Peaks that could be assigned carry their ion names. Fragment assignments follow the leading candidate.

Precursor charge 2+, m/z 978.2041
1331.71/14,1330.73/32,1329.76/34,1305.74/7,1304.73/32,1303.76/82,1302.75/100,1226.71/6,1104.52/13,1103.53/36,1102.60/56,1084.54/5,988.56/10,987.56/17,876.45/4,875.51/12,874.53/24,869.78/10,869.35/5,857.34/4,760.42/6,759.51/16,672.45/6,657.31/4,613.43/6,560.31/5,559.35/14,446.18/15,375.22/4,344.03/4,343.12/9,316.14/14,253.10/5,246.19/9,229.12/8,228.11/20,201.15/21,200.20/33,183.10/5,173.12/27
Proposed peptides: unassigned
Measured neutral mass: 1954.394 Da

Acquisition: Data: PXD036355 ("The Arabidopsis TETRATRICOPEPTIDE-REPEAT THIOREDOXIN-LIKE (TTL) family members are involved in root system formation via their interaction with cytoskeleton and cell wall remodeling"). Species: Arabidopsis thaliana. The sample: material: seedlings (2-week-old); extract: anti-GFP immunoprecipitate. Peptides were produced with trypsin as the protease. The experiment used Orbitrap Fusion as its mass spectrometer. The fragment scans are low resolution (about ±0.5 m/z).